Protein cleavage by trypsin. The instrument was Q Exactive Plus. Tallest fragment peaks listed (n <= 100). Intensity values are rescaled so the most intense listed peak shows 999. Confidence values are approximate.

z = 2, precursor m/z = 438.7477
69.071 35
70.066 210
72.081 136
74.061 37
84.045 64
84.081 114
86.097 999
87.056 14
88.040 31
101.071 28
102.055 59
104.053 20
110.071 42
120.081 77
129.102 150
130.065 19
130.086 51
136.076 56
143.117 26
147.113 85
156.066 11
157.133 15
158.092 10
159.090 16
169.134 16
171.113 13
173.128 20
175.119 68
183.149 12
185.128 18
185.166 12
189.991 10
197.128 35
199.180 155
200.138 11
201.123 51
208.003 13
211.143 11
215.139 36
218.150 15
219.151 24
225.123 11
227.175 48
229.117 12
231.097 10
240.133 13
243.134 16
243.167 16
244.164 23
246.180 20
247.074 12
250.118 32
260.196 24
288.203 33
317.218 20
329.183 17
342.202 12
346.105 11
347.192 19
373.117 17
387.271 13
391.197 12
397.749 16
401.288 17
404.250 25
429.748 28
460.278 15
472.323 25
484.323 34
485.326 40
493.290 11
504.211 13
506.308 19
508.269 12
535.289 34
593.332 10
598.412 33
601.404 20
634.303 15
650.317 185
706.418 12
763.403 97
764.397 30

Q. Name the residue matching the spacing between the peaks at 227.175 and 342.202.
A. The separation is 115.027, consistent with aspartate (D) at residue mass 115.027.

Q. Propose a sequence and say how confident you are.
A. ILDMSGLK (0.99)

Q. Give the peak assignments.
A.
  84.08 immonium K-NH3
  86.10 immonium L/I
  88.04 immonium D
  104.05 immonium M
  129.10 y1-H2O
  130.09 y1-NH3
  143.12 internal-GL-CO
  147.11 y1
  171.11 internal-GL
  199.18 a2
  201.12 internal-LD-CO
  227.18 b2
  229.12 internal-LD
  243.17 y2-NH3
  247.07 internal-DM
  260.20 y2
  317.22 y3
  342.20 b3
  404.25 y4
  535.29 y5
  650.32 y6
  763.40 y7

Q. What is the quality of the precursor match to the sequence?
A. That is an error of +2.5 ppm, since the calculated m/z is 438.7466.

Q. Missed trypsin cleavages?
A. It has none.

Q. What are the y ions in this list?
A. y1, y2, y3, y4, y5, y6 and y7.

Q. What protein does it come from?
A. F14J16.8 (Q9LG29), residues 174 to 181; number of other genes with the same peptide: 2.